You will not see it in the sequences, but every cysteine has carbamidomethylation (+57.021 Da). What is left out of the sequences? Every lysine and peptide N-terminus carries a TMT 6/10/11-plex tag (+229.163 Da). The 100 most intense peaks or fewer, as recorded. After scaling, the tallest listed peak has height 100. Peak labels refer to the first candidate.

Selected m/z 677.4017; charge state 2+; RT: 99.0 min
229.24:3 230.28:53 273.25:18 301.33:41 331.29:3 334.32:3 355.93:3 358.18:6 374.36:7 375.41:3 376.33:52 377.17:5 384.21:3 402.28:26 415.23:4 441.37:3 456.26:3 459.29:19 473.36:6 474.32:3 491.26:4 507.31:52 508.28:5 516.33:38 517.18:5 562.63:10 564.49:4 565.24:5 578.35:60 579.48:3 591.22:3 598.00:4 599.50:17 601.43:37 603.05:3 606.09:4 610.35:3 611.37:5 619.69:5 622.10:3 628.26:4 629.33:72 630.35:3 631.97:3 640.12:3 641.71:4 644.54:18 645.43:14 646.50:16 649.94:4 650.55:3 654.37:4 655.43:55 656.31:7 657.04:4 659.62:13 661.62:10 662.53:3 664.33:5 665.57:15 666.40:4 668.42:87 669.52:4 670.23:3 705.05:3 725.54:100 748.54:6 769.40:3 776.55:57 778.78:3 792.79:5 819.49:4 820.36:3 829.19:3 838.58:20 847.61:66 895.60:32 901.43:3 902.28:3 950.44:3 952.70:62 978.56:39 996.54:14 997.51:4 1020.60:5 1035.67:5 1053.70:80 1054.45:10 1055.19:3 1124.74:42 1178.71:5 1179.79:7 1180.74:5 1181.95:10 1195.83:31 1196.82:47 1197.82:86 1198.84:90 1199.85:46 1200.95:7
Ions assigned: y1+ (376.33) | y2+ (507.31) | y3+ (578.35) | y4+ (725.54) | y5+ (838.58) | y6+ (895.60) | y7+ (952.70) | y8+ (1053.70) | b1+ (301.33) | b2+ (402.28) | b3+ (459.29) | b4+ (516.33) | b5+ (629.33) | b6+ (776.55) | b7+ (847.61) | b8+ (978.56) | y8-H2O+ (1035.67) | b3-H2O+ (441.37) | b5-H2O+ (611.37) | a1+ (273.25) | a2+ (374.36) | a6+ (748.54) | prec-H2O++ (668.42) | y1+ 13C (377.17) | y2+ 13C (508.28) | b4+ 13C (517.18) | y3+ 13C (579.48) | b5+ 13C (630.35)
Suggested sequence: ATGGIFAMK
Confidence: very strong
Modifications: only the fixed ones | Intensity explained: 54% | Bond coverage: 8 of 8 | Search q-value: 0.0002 | Source protein: Non-specific serine/threonine protein kinase (PAPYR_10880, A0ABQ8UAS8)

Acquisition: This one is from Paratrimastix pyriformis. Sample details: material: cells; tmt channels: differential centrifugation subcellular fractions (LOPIT). Digestion was done with trypsin. How were the spectra acquired? On Orbitrap Fusion, using CID. Fragments were measured at unit resolution, so match them within 0.5 m/z.